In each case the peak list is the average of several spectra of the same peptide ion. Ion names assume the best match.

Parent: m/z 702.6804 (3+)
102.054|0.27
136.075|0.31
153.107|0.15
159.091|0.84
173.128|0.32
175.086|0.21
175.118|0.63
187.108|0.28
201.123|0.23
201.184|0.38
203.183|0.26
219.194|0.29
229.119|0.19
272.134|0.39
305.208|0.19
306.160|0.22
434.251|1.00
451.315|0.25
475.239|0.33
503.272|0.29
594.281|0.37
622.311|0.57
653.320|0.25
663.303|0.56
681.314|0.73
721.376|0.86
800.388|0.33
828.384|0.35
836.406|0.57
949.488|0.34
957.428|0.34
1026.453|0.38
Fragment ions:
- y1, 175.118
- y3, 475.239
- y4, 622.311
- y5, 721.376
- y6, 836.406
- y7, 949.488
- b1, 434.251
- b2, 594.281
- b3, 681.314
- b4, 828.384
- b5, 957.428
- y2-17, 272.134
- b3-18, 663.303
- b6-18, 1026.453
- a3, 653.320
- a4, 800.388
- internal SL-28, 173.128
- internal SL, 201.123
- internal LD, 229.119
- imm E, 102.054
- imm W, 159.091
- cleaved tag, 305.208
Proposed peptides:
1) (itraq8)-EC(cam)SFESLLDVFWNR, 99%
PTMs: an iTRAQ 8-plex tag on the N-terminus and carbamidomethylation on C2
Calculated monoisotopic mass: 2105.0195 Da
Order taken from the database: S6-L7, W12-N13

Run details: Origin (species): Arabidopsis thaliana. Spectra were acquired by HCD fragmentation.